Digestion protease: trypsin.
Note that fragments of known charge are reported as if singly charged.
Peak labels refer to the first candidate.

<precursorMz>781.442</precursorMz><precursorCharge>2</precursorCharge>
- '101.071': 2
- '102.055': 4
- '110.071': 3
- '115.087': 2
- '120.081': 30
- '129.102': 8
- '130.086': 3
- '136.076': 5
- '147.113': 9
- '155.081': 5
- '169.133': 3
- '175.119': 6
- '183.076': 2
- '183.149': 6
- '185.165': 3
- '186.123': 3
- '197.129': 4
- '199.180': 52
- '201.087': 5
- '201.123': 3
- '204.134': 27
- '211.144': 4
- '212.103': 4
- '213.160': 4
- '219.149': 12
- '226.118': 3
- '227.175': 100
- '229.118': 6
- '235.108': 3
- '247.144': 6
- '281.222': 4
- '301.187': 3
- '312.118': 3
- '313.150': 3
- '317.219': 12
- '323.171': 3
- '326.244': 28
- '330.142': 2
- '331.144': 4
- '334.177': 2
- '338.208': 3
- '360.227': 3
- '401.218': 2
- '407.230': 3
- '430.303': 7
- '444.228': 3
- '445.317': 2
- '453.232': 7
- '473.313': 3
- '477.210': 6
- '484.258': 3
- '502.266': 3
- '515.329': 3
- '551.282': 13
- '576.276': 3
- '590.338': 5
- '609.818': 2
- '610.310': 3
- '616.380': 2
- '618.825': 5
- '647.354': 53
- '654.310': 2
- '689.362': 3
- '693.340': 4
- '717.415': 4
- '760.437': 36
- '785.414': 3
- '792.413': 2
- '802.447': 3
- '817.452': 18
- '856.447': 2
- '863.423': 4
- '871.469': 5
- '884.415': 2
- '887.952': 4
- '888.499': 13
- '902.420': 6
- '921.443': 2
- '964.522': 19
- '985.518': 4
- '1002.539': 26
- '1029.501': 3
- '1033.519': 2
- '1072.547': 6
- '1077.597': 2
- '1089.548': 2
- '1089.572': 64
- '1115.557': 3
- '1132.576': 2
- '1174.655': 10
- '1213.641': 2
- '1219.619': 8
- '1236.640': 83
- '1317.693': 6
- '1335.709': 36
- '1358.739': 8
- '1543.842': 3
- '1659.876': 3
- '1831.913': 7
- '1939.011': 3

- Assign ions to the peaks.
  b2: 227.175
y11: 1236.640
y10: 1089.572
y6: 647.354
a2: 199.180
y7: 760.437
y12: 1335.709
imm(F): 120.081
b3: 326.244
y2: 204.134
y9: 1002.539
y8: 888.499
internal-VF-28: 219.149
y3: 317.219
y1: 147.113
b12: 1358.739
y1-18: 129.102
y11-17: 1219.619
y4: 430.303
y12-18: 1317.693
internal-VF: 247.144
y10-17: 1072.547
internal-FSNQ: 477.210
y5: 590.338
y8-17: 871.469
y11(2+): 618.825
internal-IGC[Carbamidomethyl]: 331.144
internal-LV: 213.160
y9-17: 985.518
internal-LV-28: 185.165
b7: 802.447
y1-17: 130.086
b7-17: 785.414
internal-IGC[Carbamidomethyl]L: 444.228
y11-17(2+): 610.310
b4: 473.313
y2-18: 186.123
b10-17: 1115.557
internal-FS: 235.108
internal-LVF: 360.227
internal-VFS: 334.177
imm(Q): 101.071
a4: 445.317
b10: 1132.576
internal-SNQ: 330.142
y11-18(2+): 609.818

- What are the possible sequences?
  LLVFSNQIGC[Carbamidomethyl]LLGK, 0.99

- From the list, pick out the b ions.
  b2, b3, b4, b7, b10 and b12.